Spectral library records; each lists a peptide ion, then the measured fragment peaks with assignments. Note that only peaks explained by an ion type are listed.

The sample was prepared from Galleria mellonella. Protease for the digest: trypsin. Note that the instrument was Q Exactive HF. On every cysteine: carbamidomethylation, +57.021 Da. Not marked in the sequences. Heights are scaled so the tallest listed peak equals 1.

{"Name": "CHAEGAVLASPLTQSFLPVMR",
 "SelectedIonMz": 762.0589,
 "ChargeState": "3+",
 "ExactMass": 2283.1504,
 "m_z": [294.182, 298.098, 312.193, 419.697, 455.217, 485.254, 489.728, 502.283, 538.261, 615.369, 626.238, 635.863, 644.862, 697.308, 725.304, 832.429, 838.390, 849.465, 909.418, 977.527, 996.450, 1078.570, 1191.639, 1288.702],
 "height": [0.182, 0.272, 0.159, 0.131, 0.213, 0.206, 0.083, 0.754, 0.093, 0.249, 0.394, 0.110, 0.094, 0.119, 1.000, 0.220, 0.492, 0.846, 0.266, 0.386, 0.358, 0.536, 0.137, 0.319],
 "annotation": ["internal PLT-H2O", "b2", "internal PLT", "b8²⁺", "b9²⁺", "y4-NH3", "b10-H2O²⁺", "y4", "b11-H2O²⁺", "y5", "b6", "y11-H2O²⁺", "y11²⁺", "a7", "b7", "y7-NH3", "b8", "y7", "b9", "y8", "b10", "y9", "y10", "y11"]}
Match confidence: 99%